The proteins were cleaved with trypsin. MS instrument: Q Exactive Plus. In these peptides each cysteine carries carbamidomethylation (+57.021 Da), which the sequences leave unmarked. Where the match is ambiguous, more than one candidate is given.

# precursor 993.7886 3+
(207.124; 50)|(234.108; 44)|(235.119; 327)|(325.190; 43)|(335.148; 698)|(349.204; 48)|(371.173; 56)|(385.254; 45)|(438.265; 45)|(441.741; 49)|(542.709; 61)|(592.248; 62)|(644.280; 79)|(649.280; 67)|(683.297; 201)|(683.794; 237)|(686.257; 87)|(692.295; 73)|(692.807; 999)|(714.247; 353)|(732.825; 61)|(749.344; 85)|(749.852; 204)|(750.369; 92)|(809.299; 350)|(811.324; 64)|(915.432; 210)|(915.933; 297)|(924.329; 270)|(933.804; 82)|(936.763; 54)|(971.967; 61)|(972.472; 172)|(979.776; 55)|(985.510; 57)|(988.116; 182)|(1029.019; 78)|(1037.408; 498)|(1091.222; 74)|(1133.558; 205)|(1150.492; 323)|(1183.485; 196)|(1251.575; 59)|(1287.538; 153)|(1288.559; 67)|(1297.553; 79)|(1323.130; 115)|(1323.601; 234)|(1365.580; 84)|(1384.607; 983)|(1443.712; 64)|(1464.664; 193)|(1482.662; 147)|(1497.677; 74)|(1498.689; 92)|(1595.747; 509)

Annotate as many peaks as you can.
[(335.148, "y2"), (649.280, "y5"), (809.299, "y6"), (924.329, "y7"), (1037.408, "y8"), (1150.492, "y9"), (1287.538, "y10"), (644.280, "y10^2"), (1384.607, "y11"), (692.807, "y11^2"), (1497.677, "y12"), (749.344, "y12^2"), (1133.558, "y19^2"), (714.247, "b6"), (542.709, "b9^2"), (1183.485, "b10"), (592.248, "b10^2"), (692.295, "b12^2"), (1482.662, "b13"), (1595.747, "b14"), (915.432, "b16^2"), (971.967, "b17^2"), (1323.130, "b23^2"), (683.794, "y11-H2O^2"), (1365.580, "b12-H2O"), (683.297, "b12-H2O^2"), (1464.664, "b13-H2O"), (732.825, "b13-H2O^2"), (686.257, "a6"), (988.116, "p-NH3^3"), (207.124, "internal-HP-CO"), (235.119, "internal-HP"), (371.173, "internal-PLC"), (915.933, "b16^2 13C"), (1498.689, "y12 13C")]

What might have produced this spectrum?
1. TACEDHPLCVISVLPHILDCQADCR: 0.99

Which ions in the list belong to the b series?
b6, b9, b10, b12, b13, b14, b16, b17 and b23.